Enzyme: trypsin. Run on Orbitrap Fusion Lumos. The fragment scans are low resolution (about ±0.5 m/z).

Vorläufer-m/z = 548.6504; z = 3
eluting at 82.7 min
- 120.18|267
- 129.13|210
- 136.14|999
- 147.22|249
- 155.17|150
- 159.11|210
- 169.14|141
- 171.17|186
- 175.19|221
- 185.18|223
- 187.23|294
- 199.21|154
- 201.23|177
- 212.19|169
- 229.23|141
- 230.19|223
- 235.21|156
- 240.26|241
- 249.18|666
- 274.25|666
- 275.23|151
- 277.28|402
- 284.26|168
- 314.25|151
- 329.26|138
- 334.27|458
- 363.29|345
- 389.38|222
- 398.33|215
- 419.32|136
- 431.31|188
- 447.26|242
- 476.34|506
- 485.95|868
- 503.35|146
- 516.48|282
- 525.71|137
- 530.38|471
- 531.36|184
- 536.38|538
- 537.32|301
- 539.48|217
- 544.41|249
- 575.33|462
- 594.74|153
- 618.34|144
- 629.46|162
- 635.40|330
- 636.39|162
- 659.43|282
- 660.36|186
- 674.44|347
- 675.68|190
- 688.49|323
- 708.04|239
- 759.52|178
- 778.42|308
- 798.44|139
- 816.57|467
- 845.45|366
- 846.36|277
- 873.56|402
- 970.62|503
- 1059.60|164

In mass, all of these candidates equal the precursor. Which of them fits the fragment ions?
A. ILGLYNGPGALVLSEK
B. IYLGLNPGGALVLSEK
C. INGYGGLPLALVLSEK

IYLGLNPGGALVLSEK, option B. Matching b and y ions: 11 for A, 13 for B and 7 for C.

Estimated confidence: confident
Explained peaks: 129.13 = y1-H2O; 136.14 = imm(Y); 147.22 = y1; 249.18 = a2; 277.28 = b2; 363.29 = y3; 419.32 = a4; 447.26 = b4; 476.34 = y4; 485.95 = y10++; 575.33 = y5; 674.44 = b6; 688.49 = y6; 759.52 = y7; 816.57 = y8; 873.56 = y9; 970.62 = y10